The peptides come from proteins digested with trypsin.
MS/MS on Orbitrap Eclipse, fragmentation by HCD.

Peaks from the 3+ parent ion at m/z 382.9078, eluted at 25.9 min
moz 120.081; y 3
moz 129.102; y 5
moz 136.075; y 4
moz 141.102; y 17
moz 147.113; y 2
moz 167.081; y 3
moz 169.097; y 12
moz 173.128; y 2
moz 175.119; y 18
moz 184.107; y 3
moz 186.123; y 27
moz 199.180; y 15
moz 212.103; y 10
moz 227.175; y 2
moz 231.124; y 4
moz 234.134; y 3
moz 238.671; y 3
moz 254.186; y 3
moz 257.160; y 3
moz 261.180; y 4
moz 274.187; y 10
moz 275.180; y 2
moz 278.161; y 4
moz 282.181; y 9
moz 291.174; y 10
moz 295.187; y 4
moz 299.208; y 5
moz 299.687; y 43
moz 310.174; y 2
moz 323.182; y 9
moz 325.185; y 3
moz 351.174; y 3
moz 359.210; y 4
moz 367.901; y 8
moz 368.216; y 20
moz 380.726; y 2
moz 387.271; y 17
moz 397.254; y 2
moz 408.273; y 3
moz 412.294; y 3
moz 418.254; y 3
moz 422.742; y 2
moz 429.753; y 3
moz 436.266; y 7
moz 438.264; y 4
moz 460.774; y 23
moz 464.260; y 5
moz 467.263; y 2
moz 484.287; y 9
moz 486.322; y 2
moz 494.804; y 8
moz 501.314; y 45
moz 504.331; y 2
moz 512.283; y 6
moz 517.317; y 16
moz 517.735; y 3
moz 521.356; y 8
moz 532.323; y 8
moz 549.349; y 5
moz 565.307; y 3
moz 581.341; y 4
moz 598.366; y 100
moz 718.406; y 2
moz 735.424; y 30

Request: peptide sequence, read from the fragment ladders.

The precursor at m/z 382.9078 with charge 3+ has a neutral mass of 1145.702 Da.

y ions in order from the C-terminus, measured from water plus a proton (19.018):
y1 175.119: +156.101 = R
y2 274.187: +99.068 = V
y3 387.271: +113.084 = L/I
y4 501.314: +114.043 = N
y5 598.366: +97.052 = P
y6 735.424: +137.058 = H
From: last y ion; to: whole peptide (MH+); difference: 411.28 = an unread stretch

The b series is read from the N-terminus and starts from a proton (1.007):
b2 227.175: +226.168 = tentatively L/I + L/I
b3 412.294: +185.119 = K(+57.02)
b4 549.349: +137.055 = H

That gives <226.168>K[+57.0215]HPNLVR; these steps do not settle the rest. L is written for L/I.

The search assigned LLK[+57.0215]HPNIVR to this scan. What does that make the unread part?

LL accounts for the 226.168 gap (calc. 226.168).
Calculated mass 1145.703 Da; observed 1145.702 Da.

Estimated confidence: 90%
Assigned peaks:
y1	175.12
internal PN-CO	184.11
a2	199.18
internal PN	212.10
b2	227.18
y2-NH3	257.16
y2	274.19
b4++	275.18
y5-NH3++	291.17
internal K[+57.0215]H-CO	295.19
internal LK[+57.0215]	299.21
y5++	299.69
internal K[+57.0215]H	323.18
internal PNI	325.19
y6++	368.22
b6++	380.73
y3	387.27
b3	412.29
internal LK[+57.0215]H	436.27
y7++	460.77
y4-NH3	484.29
y4	501.31
y8++	517.32
a4	521.36
b4-NH3	532.32
b4	549.35
y5-NH3	581.34
y5	598.37
y6	735.42